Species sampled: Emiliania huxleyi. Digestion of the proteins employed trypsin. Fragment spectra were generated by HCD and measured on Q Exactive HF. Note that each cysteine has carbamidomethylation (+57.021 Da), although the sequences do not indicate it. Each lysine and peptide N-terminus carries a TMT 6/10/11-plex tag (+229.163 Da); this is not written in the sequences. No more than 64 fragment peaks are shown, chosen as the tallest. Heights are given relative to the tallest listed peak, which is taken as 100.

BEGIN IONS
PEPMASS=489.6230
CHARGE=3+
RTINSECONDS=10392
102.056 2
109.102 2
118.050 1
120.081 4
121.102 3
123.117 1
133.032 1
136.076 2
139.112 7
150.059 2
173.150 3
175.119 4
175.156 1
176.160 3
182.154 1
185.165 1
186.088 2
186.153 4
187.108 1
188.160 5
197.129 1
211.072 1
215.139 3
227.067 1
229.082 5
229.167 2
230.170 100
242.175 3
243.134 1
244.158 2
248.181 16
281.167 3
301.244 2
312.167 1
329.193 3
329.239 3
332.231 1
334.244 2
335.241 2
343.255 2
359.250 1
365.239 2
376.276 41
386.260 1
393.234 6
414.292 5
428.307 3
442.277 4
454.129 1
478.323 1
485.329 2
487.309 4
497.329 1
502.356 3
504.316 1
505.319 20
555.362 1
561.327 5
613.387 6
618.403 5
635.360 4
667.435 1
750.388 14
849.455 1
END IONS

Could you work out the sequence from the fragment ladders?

The 3+ precursor ion, m/z 489.6230, has neutral mass 1465.847 Da.

Beginning at water plus a proton (19.018), read the y ions from the C-terminus:
y1 376.276: +357.258 = K(+229.16)
y2 505.319: +129.043 = E
y3 618.403: +113.084 = L/I
MH+ exceeds the last y ion by 848.45, corresponding to residues not identified by this step

b series read N-terminus first; origin at a proton (1.007):
b1 393.234: +392.227 = Y with the terminal +229.16
b3 635.360: +242.126 = perhaps E + L/I (order unknown)
b4 750.388: +115.028 = D
b5 849.455: +99.067 = V
Subtract the last b ion from the whole peptide (MH+, less water): 599.39 = residues not identified by this step

Partial sequence: Y[242.126]DVLEK. Each L may be isoleucine.

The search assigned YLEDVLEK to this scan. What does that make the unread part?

LE accounts for the 242.126 gap (calc. 242.127).
The peptide's calculated mass is 1465.843 Da.

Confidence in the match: confident, 99%
Matched peaks: imm E = 102.056, imm Y = 136.076, whole tag = 230.170, y2-H2O^2 = 244.158, y1-NH3 = 359.250, a1 = 365.239, y1 = 376.276, b1 = 393.234, a2 = 478.323, y2-H2O = 487.309, y2 = 505.319, y3 = 618.403, b3 = 635.360, b4 = 750.388, b5 = 849.455
Looks chimeric with: VVGQLGQILGPR (3+), giving y1 = 175.119, y3 = 329.193, b2 = 428.307, y4 = 442.277, b3 = 485.329, y5 = 555.362, b4 = 613.387